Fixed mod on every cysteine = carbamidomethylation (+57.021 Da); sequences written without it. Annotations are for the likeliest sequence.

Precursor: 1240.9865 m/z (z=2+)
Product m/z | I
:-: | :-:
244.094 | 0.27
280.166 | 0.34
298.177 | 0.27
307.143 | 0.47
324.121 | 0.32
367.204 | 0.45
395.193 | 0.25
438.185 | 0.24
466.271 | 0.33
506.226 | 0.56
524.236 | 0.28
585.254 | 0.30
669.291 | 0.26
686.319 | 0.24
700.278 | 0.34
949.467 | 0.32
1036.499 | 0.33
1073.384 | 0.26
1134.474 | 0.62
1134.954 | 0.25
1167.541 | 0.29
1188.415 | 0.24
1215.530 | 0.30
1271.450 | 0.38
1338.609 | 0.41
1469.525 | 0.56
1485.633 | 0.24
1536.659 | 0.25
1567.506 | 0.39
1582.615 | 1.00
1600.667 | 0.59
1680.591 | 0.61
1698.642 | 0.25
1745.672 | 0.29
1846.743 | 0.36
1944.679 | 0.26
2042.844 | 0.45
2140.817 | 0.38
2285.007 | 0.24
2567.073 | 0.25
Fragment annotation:
367.204: y3+
466.271: y4+
1134.474: y10+
1698.642: y15+
949.467: y9-H3PO4+
1036.499: y10-H3PO4+
1167.541: y11-H3PO4+
1338.609: y13-H3PO4+
1485.633: y14-H3PO4+
1600.667: y15-H3PO4+
Likeliest peptide: S[+79.9663]QSSSLLDM[+15.9949]GNMSAS[+79.9663]DLDVADR[+6.0201]
How sure: 0.60
Could also be: SQSSS[+79.9663]LLDM[+15.9949]GNMSAS[+79.9663]DLDVADR[+6.0201] (confidence 0.10); SQS[+79.9663]SSLLDM[+15.9949]GNMSAS[+79.9663]DLDVADR[+6.0201] (confidence 0.10); SQSS[+79.9663]SLLDM[+15.9949]GNMSAS[+79.9663]DLDVADR[+6.0201] (confidence 0.10)
These differ only in where the modification sits.
Source protein: Exocyst complex component 1 (EXOC1, Q9NV70) | Location: 487-508 | Observed mass: 2479.958 Da

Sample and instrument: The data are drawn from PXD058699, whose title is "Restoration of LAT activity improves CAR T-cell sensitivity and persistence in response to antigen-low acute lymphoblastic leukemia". Sample species: Homo sapiens. Protein cleavage by trypsin. The spectra were recorded on Q Exactive HF-X. Where isotope peaks gave a fragment's charge, it was converted to its singly charged m/z.